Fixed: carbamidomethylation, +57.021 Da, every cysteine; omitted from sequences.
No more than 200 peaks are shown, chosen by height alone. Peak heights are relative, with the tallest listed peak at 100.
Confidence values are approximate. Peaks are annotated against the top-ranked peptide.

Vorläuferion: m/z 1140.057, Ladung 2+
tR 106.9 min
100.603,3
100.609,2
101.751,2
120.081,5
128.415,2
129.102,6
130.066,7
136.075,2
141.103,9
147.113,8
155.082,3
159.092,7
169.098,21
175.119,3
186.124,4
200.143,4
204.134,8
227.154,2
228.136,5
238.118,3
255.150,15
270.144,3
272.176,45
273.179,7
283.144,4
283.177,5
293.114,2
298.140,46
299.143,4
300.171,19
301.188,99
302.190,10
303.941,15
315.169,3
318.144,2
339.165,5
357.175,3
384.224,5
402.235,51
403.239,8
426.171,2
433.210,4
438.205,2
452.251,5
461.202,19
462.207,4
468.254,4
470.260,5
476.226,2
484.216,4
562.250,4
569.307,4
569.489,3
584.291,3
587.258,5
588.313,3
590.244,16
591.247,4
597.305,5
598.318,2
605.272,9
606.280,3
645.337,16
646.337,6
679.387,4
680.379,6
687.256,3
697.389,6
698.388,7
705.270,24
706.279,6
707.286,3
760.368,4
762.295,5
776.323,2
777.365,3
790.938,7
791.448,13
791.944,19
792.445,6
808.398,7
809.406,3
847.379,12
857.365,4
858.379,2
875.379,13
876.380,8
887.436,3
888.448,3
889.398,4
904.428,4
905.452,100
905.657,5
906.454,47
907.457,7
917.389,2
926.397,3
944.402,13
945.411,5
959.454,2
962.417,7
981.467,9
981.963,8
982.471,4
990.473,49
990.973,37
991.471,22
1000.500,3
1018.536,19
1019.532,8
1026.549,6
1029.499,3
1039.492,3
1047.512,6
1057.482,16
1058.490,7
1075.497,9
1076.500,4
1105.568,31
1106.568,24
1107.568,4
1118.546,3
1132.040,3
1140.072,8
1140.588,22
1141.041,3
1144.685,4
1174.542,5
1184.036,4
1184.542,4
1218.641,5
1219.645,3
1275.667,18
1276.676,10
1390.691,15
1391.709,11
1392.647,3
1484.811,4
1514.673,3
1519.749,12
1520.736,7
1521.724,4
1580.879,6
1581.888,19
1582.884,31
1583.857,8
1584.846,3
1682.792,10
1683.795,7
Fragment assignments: 129.10 y1-18; 136.08 immonium Y; 141.10 int(PA-28); 147.11 y1; 155.08 int(PG); 159.09 immonium W; 169.10 int(PA); 186.12 y2-18; 204.13 y2; 272.18 a2; 273.18 a2 isotope; 283.18 y3-18; 293.11 int(EY); 298.14 int(PAE); 299.14 int(PAE) isotope; 300.17 b2; 301.19 y3; 302.19 y3 isotope; 318.14 int(PYG); 384.22 y4-18; 402.24 y4; 403.24 y4 isotope; 461.20 int(PAEY); 462.21 int(PAEY) isotope; 569.31 a5; 588.31 y5; 590.24 int(PAEYE); 591.25 int(PAEYE) isotope; 597.31 b5; 605.27 int(PYGWT); 606.28 int(PYGWT) isotope; 645.34 y6; 646.34 y6 isotope; 705.27 int(PAEYED); 706.28 int(PAEYED) isotope; 707.29 int(PAEYED) 2nd isotope; 760.37 b6; 808.40 y7; 809.41 y7 isotope; 887.44 y8-18; 905.45 y8; 906.45 y8 isotope; 907.46 y8 2nd isotope; 981.47 y18-18^2; 981.96 y18-18^2 isotope; 982.47 y18-18^2 2nd isotope; 990.47 y18^2; 990.97 y18^2 isotope; 991.47 y18^2 2nd isotope; 1018.54 y9; 1019.53 y9 isotope; 1105.57 y10; 1106.57 y10 isotope; 1107.57 y10 2nd isotope; 1174.54 b10; 1218.64 y11; 1219.65 y11 isotope; 1275.67 y12; 1276.68 y12 isotope; 1390.69 y13; 1519.75 y14; 1682.79 y15; 1683.80 y15 isotope
Peptide: WLPAEYEDGLSLPYGWTPGK (0.99)
Mods: none
Formula: C109H151N23O31
Matched intensity: 65%
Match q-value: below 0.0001
Source protein: Lactoperoxidase (Lpo, Q5SW46)
Location: 161-180
Species: Mus musculus
Observed mass: 2278.099 Da
Stretches of unproven order: W1-L2, P3-E5

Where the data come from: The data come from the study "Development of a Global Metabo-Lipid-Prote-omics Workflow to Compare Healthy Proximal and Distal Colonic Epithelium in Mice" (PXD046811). Derived from Mus musculus. Sample details: genotype: wild type; health: healthy. Proteins were cut into peptides with trypsin. MS instrument: Q Exactive HF-X | fragmentation: HCD.